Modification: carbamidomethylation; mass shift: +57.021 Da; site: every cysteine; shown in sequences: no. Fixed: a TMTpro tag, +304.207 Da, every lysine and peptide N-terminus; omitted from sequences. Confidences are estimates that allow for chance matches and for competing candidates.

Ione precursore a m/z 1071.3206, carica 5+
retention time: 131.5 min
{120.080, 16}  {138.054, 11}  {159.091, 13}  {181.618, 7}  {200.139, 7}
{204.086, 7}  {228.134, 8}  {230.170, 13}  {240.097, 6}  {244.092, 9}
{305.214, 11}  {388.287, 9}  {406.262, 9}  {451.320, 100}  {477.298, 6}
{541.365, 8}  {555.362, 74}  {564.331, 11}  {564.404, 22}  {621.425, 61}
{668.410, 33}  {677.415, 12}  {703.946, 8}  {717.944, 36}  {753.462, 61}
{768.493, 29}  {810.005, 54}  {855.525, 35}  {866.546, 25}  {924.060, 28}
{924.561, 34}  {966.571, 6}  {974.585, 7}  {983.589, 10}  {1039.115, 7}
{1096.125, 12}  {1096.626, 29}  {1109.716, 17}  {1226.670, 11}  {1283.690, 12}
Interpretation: TASIKPEVALLDTQDMENM(ox)S(ph)DDDGWEFVNLGDQQSFGIK
Certainty: about even, 55%
Lower-ranked matches: TASIKPEVALLDTQDM(ox)ENMS(ph)DDDGWEFVNLGDQQSFGIK [about even, 40%]
Ions assigned, assuming the first:
120.08 → imm F
159.09 → imm W
200.14 → internal-NL-CO
228.13 → internal-NL
244.09 → internal-QD
305.21 → cleaved tag
406.26 → b1
451.32 → y1
477.30 → b2
555.36 → b5++
564.33 → b3
564.40 → y2
621.43 → y3
668.41 → b7++
677.42 → b4
717.94 → b8++
753.46 → b9++
768.49 → y4
810.01 → b10++
855.53 → y5
866.55 → b11++
924.06 → b12++
924.56 → b12++ 13C
974.59 → b13++
983.59 → y6
1096.13 → b15++
1096.63 → b15++ 13C
1109.72 → b5
1226.67 → y8
1283.69 → y9

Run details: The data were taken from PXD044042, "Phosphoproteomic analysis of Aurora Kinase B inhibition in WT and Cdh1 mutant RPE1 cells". Source species: Homo sapiens. Experimental condition: strain: RPE1; material: cells; tmt mix: wild type and Cdh1 mutant, barasertib and untreated. The protease here was trypsin. Spectra were recorded on Orbitrap Eclipse using HCD fragmentation.